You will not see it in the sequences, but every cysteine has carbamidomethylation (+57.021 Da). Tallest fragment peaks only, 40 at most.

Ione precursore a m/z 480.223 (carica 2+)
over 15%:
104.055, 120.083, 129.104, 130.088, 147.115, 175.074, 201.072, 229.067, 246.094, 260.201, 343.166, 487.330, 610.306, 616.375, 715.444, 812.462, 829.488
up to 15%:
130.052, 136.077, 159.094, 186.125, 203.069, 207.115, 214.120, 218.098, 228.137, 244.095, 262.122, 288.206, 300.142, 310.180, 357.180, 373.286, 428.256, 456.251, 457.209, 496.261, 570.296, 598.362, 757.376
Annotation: {"y1": 147.115, "y2": 310.180, "y3": 496.261, "y4": 610.306, "y5": 757.376, "b2": 203.069, "y1-H2O": 129.104, "y1-NH3": 130.088, "a2": 175.074, "F immonium": 120.083, "Y immonium": 136.077, "W immonium": 159.094}
Peptide: DSFNWYK (99%)
Elemental formula: C46H58N10O13 | Calculated mass: 958.4185 Da | Explained intensity: 28% | Bond coverage: 5 of 6 | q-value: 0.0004 | Source protein: 6-phospho-beta-glucosidase (RAK27_12910, A0AAW9K7Z4) | Position in protein: 468-474 | Protein's organism: Carnobacterium maltaromaticum | Measured neutral mass: 958.431 Da
Another precursor seems to contribute: MNVENIIK, charge 2, m/z 480.77; its peaks: b2 246.094, y2 260.201, y3 373.286, y4 487.330, y5 616.375, y6 715.444, y7 829.488

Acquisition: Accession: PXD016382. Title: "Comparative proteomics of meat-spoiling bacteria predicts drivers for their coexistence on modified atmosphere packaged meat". Conditions of this sample: material: bacterial cells; medium: meat simulation medium; time: exponential growth phase. Proteins were subjected to digestion with trypsin. For these measurements the instrument was Q Exactive HF-X and fragmentation was done by HCD.